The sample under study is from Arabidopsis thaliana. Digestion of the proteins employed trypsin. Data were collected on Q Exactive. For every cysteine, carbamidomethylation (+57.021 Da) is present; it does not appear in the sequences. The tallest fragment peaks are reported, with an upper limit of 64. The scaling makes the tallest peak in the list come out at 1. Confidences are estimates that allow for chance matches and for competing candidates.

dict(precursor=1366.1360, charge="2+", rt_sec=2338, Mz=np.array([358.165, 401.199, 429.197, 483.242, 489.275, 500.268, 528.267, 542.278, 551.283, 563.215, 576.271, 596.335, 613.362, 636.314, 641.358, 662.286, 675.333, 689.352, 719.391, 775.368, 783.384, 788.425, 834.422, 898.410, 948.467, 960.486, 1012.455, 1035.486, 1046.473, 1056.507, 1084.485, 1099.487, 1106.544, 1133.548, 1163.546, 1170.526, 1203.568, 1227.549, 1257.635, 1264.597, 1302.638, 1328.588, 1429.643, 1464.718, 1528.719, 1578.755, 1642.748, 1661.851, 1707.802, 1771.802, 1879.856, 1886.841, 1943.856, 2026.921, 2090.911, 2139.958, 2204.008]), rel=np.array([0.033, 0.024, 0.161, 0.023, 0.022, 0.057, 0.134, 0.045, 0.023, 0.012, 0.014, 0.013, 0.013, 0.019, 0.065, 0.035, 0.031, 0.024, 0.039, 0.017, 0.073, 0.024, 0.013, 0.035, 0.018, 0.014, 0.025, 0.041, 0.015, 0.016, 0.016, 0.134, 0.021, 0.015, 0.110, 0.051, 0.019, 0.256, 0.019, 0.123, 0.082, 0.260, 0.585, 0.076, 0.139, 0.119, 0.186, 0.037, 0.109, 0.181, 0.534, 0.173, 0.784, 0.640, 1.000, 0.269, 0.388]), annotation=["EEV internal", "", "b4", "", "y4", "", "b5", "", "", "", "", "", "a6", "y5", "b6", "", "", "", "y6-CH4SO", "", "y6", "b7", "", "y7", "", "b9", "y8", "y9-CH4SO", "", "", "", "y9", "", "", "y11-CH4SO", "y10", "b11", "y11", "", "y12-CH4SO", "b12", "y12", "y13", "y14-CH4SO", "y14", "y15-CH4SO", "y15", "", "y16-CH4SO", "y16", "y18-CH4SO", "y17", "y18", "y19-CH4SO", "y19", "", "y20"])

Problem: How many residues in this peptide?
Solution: The peptide has 25 residues.

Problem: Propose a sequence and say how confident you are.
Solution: VAEEVIFGDENVTTGASNDFM(ox)QVSR (prob. 0.99)

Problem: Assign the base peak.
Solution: The ion y19 accounts for m/z 2090.911: the last 19 residues (FGDENVTTGASNDFMQVSR), charge 1+.